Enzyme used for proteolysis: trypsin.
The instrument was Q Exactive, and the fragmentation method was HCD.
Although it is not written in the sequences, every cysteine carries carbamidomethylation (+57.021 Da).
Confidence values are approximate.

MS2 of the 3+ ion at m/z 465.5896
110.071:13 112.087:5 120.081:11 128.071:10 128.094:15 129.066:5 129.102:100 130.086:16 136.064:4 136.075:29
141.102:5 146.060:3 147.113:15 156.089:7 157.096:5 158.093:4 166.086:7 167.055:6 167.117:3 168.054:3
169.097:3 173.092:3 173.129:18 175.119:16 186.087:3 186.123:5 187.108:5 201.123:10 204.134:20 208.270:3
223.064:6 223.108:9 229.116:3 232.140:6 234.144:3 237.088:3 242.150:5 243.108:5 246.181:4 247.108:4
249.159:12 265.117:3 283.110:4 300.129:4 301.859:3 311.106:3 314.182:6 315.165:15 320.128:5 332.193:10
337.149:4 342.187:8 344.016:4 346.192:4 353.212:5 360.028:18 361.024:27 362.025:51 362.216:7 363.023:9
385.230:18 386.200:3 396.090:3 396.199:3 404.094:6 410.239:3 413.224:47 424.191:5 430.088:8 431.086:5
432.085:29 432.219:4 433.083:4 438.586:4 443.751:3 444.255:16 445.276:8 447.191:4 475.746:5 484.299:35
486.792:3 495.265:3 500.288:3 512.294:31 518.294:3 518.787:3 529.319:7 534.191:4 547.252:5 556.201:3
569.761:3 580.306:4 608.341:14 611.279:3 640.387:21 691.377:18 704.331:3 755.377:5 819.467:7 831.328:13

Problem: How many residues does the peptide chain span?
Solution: A total of 12 residues.

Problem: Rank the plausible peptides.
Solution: RANAVKM(ox)YLQGK
Confidence: firm

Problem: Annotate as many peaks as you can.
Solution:
y1: 147.113
y2: 204.134
y3: 332.193
y4: 445.276
y5: 608.341
y6: 755.377
b3: 342.187
b4: 413.224
b5: 512.294
b6: 640.387
b8(2+): 475.746
y1-H2O: 129.102
y1-NH3: 130.086
y2-H2O: 186.123
y2-NH3: 187.108
y3-H2O: 314.182
y3-NH3: 315.165
y6-CH4SO: 691.377
y7-CH4SO: 819.467
b4-NH3: 396.199
b5-NH3: 495.265
a4: 385.230
a5: 484.299
parent-CH4SO(3+): 444.255
int M(ox)YL: 424.191
R-NH3 immonium: 112.087
Y immonium: 136.075

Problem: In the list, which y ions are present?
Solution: y1, y2, y3, y4, y5 and y6.

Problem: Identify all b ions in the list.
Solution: b3, b4, b5, b6 and b8.

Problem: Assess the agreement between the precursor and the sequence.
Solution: Theoretical m/z 465.5906; mass error -2.2 ppm.